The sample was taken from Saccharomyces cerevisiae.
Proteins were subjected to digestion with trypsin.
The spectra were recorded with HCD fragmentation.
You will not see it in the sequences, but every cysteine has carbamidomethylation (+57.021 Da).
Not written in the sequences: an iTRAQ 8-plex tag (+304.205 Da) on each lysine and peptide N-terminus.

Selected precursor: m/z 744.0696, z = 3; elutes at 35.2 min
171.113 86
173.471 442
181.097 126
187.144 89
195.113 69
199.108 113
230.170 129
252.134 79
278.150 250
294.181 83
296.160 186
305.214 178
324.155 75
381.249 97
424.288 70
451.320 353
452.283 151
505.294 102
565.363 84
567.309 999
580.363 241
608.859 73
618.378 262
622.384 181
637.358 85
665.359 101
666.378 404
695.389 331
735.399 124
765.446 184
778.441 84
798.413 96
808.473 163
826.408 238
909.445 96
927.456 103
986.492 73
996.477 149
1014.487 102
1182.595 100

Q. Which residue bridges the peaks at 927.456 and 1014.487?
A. Taking the difference yields 87.031, in agreement with serine (S), residue mass 87.032.

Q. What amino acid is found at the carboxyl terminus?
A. Lysine, symbol K.

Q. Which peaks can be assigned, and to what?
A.
y_1 +K: 451.320
y_2 +E: 580.363
y_3 +D: 695.389
y_4 +L: 808.473
y_8^2: 608.859
b_1 +F: 452.283
b_2 +D: 567.309
b_3 +V: 666.378
b_4 +C: 826.408
b_5 +T: 927.456
b_6 +S: 1014.487
b_5-H2O: 909.445
b_6-H2O: 996.477
a_1: 424.288
a_4: 798.413
a_6: 986.492
internal PT-CO: 171.113
internal PT-H2O: 181.097
internal PP: 195.113
internal PT: 199.108
internal PPT-H2O: 278.150
internal PPT: 296.160
internal PPTLLD: 637.358
intact tag: 305.214

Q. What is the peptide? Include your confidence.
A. FDVCTSPPTLLDEK (99%)